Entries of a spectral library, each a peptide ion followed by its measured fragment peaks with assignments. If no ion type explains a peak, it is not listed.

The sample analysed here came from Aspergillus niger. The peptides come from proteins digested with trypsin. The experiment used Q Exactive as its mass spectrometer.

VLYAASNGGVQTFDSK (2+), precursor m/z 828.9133
120.081 | 0.152 <imm. F>
129.102 | 0.179 <y1-H2O>
136.075 | 1.000 <imm. Y>
147.112 | 0.104 <y1>
185.164 | 0.657 <a2>
207.112 | 0.288 <internal YA-CO>
212.103 | 0.075 <internal QT-H2O>
213.159 | 0.636 <b2>
214.118 | 0.039 <internal GGV>
216.133 | 0.067 <y2-H2O>
228.133 | 0.101 <internal VQ>
229.093 | 0.058 <internal NGG>
230.112 | 0.080 <internal QT>
234.144 | 0.395 <y2>
235.107 | 0.375 <internal YA>
249.158 | 0.093 <internal LY-CO>
263.101 | 0.033 <internal FD>
277.154 | 0.147 <internal LY>
306.143 | 0.118 <internal YAA>
348.190 | 0.152 <internal LYA>
349.168 | 0.148 <y3>
376.223 | 0.208 <b3>
419.226 | 0.037 <internal LYAA>
496.239 | 0.213 <y4>
597.286 | 0.337 <y5>
707.335 | 0.086 <y6-H2O>
708.320 | 0.152 <y6-NH3>
725.346 | 0.169 <y6>
824.409 | 0.039 <y7>
881.434 | 0.080 <y8>
938.459 | 0.158 <y9>
1052.500 | 0.083 <y10>
1139.529 | 0.120 <y11>
1210.569 | 0.108 <y12>
1281.601 | 0.076 <y13>
Confidence in the match: almost certain, 99%

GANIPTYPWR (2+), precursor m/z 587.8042
86.097 | 1.000 <imm. L/I>
87.055 | 0.836 <imm. N>
101.071 | 0.256 <a2>
129.065 | 0.334 <b2>
136.075 | 0.135 <imm. Y>
175.118 | 0.175 <y1>
243.108 | 0.506 <b3>
325.186 | 0.957 <internal NIP>
344.167 | 0.095 <y2-NH3>
410.208 | 0.042 <y6²⁺>
441.223 | 0.313 <y3-NH3>
458.251 | 0.158 <y3>
604.290 | 0.054 <y4-NH3>
621.311 | 0.067 <y4>
722.360 | 0.100 <y5>
801.401 | 0.073 <y6-H2O>
802.393 | 0.068 <y6-NH3>
819.411 | 0.958 <y6>
Confidence in the match: almost certain, 99%

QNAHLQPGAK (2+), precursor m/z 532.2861
84.045 | 0.606 <imm. Q-NH3>
84.081 | 0.839 <imm. K-NH3>
86.097 | 0.459 <imm. L/I>
101.071 | 0.279 <a1>
110.071 | 1.000 <imm. H>
129.102 | 0.851 <y1-H2O>
130.086 | 0.328 <y1-NH3>
147.113 | 0.271 <y1>
218.149 | 0.120 <y2>
225.097 | 0.112 <b2-H2O>
226.082 | 0.105 <b2-NH3>
226.118 | 0.130 <internal PGA>
243.108 | 0.059 <b2>
275.170 | 0.059 <y3>
372.223 | 0.542 <y4>
433.193 | 0.057 <b4-H2O>
434.174 | 0.237 <b4-NH3>
483.257 | 0.098 <y5-NH3>
547.264 | 0.096 <b5-NH3>
564.284 | 0.126 <b5>
613.361 | 0.057 <y6>
675.319 | 0.166 <b6-NH3>
Confidence in the match: almost certain, 99%

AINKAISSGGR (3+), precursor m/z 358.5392
84.081 | 0.293 <imm. K-NH3>
86.097 | 1.000 <imm. L/I>
87.056 | 0.037 <imm. N>
112.087 | 0.046 <imm. R-NH3>
157.133 | 0.427 <a2>
158.092 | 0.086 <y1-NH3>
175.119 | 0.109 <y1>
185.128 | 0.072 <b2>
215.114 | 0.026 <y2-NH3>
228.134 | 0.028 <internal IN>
232.140 | 0.030 <y2>
243.145 | 0.102 <internal NK>
272.135 | 0.057 <y3-NH3>
289.161 | 0.137 <y3>
314.181 | 0.068 <internal NKA>
376.193 | 0.163 <y4>
399.271 | 0.028 <a4>
427.266 | 0.033 <b4>
445.212 | 0.026 <y5-H2O>
446.198 | 0.030 <y5-NH3>
463.224 | 0.279 <y5>
480.291 | 0.049 <b5-H2O>
498.302 | 0.079 <b5>
576.308 | 0.170 <y6>
647.345 | 0.211 <y7>
Confidence in the match: almost certain, 99%

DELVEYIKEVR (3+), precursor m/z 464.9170
102.055 | 0.406 <imm. E>
136.075 | 0.919 <imm. Y>
175.119 | 0.355 <y1>
217.081 | 1.000 <a2>
245.076 | 0.489 <b2>
274.186 | 0.669 <y2>
403.231 | 0.320 <y3>
404.239 | 0.225 <y6²⁺>
459.754 | 0.199 <y7-H2O²⁺>
514.299 | 0.122 <y4-NH3>
531.324 | 0.820 <y4>
644.406 | 0.496 <y5>
807.469 | 0.543 <y6>
936.511 | 0.590 <y7>
Confidence in the match: almost certain, 99%